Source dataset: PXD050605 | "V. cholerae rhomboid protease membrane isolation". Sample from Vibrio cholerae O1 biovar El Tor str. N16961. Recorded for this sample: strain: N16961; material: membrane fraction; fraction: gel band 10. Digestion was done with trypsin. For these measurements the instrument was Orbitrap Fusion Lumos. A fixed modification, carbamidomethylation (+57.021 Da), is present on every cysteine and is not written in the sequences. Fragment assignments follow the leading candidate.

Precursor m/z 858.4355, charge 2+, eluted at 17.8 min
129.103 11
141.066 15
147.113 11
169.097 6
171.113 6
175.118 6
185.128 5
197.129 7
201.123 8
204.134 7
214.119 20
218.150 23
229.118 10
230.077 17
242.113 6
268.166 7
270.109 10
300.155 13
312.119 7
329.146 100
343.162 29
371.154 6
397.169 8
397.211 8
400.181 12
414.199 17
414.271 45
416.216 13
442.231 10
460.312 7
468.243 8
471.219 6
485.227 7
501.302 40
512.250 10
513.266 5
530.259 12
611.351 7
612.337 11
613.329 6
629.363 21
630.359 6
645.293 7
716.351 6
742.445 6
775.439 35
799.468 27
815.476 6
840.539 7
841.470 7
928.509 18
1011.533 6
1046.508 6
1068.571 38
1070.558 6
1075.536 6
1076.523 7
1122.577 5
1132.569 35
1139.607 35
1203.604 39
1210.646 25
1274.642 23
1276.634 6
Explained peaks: y1 +K = 147.113, y2 +A = 218.150, y4 +PV = 414.271, y5 +S = 501.302, y6 +Q = 629.363, y7 +I = 742.445, y8 +G = 799.468, y9 +E = 928.509, y10 +M(ox) = 1075.536, y11 +G = 1132.569, y12 +A = 1203.604, y13 +A = 1274.642, b2 +VN = 214.119, b3 +D = 329.146, b4 +L = 442.231, b5 +A = 513.266, y1-H2O = 129.103, y2-NH3 = 201.123, y6-H2O = 611.351, y6-NH3 = 612.337, y11-CH4SO = 1068.571, y12-CH4SO = 1139.607, y13-CH4SO = 1210.646, b3-NH3 = 312.119, int GI = 171.113, int LA = 185.128, int PV = 197.129, int DL = 229.118, int ND = 230.077, int PVA = 268.166, int DLA = 300.155, int NDL = 343.162, int NDLA = 414.199
Call: VNDLAAGM(ox)EGIQSPVAK, confident
Modifications: oxidation on M8
Elemental formula: C72H122N20O26S
Monoisotopic mass: 1714.8560 Da
Mass error: +0.3 ppm
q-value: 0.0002
Protein: Aspartate--tRNA ligase (aspS, Q9KSU0)
Taxon: Vibrio cholerae
Precursor neutral mass: 1714.856 Da
Order not fixed by the main ion series: V1-N2, P14-V15